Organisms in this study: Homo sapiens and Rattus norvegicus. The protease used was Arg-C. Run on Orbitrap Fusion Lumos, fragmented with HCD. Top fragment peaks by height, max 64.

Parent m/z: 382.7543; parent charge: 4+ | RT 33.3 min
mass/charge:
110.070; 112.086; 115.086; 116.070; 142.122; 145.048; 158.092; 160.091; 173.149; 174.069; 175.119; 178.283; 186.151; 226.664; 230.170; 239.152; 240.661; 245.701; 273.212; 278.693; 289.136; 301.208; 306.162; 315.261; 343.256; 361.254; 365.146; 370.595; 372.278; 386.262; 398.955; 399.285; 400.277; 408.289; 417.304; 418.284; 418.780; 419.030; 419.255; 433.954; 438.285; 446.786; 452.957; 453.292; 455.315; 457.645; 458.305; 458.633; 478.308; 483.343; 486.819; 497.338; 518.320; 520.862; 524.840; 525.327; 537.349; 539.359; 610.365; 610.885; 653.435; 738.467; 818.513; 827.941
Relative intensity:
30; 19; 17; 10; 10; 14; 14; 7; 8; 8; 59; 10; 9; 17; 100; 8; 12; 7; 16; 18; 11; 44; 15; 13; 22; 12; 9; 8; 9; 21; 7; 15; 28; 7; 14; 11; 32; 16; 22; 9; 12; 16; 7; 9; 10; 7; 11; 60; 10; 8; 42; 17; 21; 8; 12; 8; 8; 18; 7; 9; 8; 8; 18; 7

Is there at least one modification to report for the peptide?
Yes. Present: a TMT 6/10/11-plex tag on the N-terminus and a TMT 6/10/11-plex tag on K5.

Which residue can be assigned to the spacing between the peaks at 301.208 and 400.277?
Taking the difference yields 99.069, in agreement with valine (V), residue mass 99.068.

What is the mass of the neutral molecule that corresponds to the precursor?
A neutral mass of 1526.988 Da follows from (m/z − 1.00728) × 4.

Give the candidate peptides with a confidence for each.
[TMT6plex]-AVRPK[TMT6plex]VLMR (confident)

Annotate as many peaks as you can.
112.086 imm(R-17)
158.092 y1-17
175.119 y1
230.170 tag ion
273.212 a1
278.693 b3^2
289.136 y2-17
301.208 b1
306.162 y2
370.595 b6^3
372.278 a2
400.277 b2
408.289 b7^3
438.285 y5^2
478.308 y6-17^2
486.819 y6^2
497.338 b5-17^2
518.320 y4
539.359 b3-17
653.435 b4

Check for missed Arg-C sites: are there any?
Count: 0.

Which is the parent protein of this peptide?
Large ribosomal subunit protein eL34 (RPL34, P49207, Homo sapiens), residues 58 to 66 (shared; other genes: 1).

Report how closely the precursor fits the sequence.
Taking 382.7535 as the calculated m/z, the error equals +2.1 ppm.